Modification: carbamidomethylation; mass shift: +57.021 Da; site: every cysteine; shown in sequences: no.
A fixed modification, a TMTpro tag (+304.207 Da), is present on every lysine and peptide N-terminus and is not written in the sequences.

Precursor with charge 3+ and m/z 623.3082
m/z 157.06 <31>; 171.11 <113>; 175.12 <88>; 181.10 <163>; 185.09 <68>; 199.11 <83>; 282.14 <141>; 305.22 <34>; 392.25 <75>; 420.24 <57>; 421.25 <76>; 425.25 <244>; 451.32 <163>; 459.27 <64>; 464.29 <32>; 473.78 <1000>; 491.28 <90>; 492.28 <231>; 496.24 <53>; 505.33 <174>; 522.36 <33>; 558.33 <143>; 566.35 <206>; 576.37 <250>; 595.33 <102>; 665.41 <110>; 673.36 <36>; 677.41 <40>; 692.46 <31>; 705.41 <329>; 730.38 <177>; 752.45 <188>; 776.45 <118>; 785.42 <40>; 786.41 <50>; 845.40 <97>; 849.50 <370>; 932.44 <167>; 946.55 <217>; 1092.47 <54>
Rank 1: SLAEACSDGDVNAVR
Assignment confidence: near certain, 99%
Modifications: only the fixed ones; Elemental formula: C69[13C]7H127N21[15N]2O29S; Theoretical neutral mass: 1866.9066 Da; Mass error: -2.1 ppm; Intensity explained: 32%; Cleavages seen: 12 of 14; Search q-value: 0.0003; Source protein: Ankyrin repeat and KH domain-containing protein 1 (ANKHD1, Q8IWZ3); Position in protein: 208-222; Organism: Homo sapiens; Order not fixed by the main ion series: N12-V14
Ions assigned: 175.12 [y1], 305.22 [whole tag], 392.25 [b1], 459.27 [y4], 505.33 [b2], 558.33 [y5], 576.37 [b3], 673.36 [y6], 677.41 [a4], 705.41 [b4], 730.38 [y7], 776.45 [b5], 845.40 [y8], 932.44 [y9], 1092.47 [y10]

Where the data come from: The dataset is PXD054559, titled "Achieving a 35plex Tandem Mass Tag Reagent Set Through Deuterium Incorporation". The sample is from Homo sapiens. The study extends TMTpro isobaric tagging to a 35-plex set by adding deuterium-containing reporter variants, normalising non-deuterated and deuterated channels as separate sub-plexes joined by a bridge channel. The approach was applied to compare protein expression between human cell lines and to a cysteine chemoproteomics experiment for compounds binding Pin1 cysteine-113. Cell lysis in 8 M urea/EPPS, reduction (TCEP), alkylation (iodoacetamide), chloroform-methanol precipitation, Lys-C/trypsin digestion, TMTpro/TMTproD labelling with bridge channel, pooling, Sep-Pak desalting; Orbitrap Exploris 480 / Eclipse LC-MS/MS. Proteins were subjected to digestion with trypsin. Fragmentation was carried out by HCD.